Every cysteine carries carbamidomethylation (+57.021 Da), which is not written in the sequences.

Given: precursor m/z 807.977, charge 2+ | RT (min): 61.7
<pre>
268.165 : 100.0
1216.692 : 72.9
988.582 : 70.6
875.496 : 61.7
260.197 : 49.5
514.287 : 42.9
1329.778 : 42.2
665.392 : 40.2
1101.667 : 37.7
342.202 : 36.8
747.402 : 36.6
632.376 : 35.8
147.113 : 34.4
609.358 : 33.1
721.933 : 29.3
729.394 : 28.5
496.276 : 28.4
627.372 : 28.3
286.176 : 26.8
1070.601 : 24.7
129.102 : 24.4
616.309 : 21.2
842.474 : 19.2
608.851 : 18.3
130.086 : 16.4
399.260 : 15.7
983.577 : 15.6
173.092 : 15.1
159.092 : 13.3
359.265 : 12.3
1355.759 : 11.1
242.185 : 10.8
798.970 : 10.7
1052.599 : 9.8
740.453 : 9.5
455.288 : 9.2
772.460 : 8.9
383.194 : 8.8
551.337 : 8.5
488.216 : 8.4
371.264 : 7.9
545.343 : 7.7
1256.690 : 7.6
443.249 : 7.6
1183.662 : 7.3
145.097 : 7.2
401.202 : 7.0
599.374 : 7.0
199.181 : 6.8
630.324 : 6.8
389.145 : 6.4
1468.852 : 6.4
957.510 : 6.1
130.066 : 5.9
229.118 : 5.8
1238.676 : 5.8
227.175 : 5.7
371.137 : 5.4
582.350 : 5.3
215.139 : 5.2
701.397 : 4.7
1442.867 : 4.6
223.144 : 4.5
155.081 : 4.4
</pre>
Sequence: ATILDIIKDSWVLK 99%
Calculated mass: 1613.9392 Da; Cleavages seen: 13 of 13; Measured neutral mass: 1613.939 Da; Stretches of unproven order: none
Peak labels:
- y1-H2O+, 129.102
- y1-NH3+, 130.086
- a2+, 145.097
- y1+, 147.113
- b2-H2O+, 155.081
- imm(W), 159.092
- b2+, 173.092
- IL-CO internal, 199.181
- TI internal, 215.139
- IL internal, 227.175
- LD internal, 229.118
- y2-H2O+, 242.185
- y2+, 260.197
- b3-H2O+, 268.165
- b3+, 286.176
- ILD internal, 342.202
- y3+, 359.265
- DSW-H2O internal, 371.137
- a4+, 371.264
- DSW internal, 389.145
- b4+, 399.260
- TILD internal, 443.249
- ILDI internal, 455.288
- DSWV internal, 488.216
- b5-H2O+, 496.276
- b5+, 514.287
- y4+, 545.343
- y9++, 551.337
- a6+, 599.374
- y10++, 608.851
- b6-H2O+, 609.358
- b6+, 627.372
- y5+, 632.376
- y11++, 665.392
- y12++, 721.933
- y6-H2O+, 729.394
- b7+, 740.453
- y6+, 747.402
- y13++, 772.460
- p-H2O++, 798.970
- y7+, 875.496
- b9+, 983.577
- y8+, 988.582
- b10-H2O+, 1052.599
- b10+, 1070.601
- y9+, 1101.667
- y10+, 1216.692
- b11-H2O+, 1238.676
- b11+, 1256.690
- y11+, 1329.778
- b12+, 1355.759
- y12+, 1442.867
- b13+, 1468.852

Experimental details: The sample analysed here came from Homo sapiens. Proteins were subjected to digestion with trypsin. The data were collected using HCD fragmentation.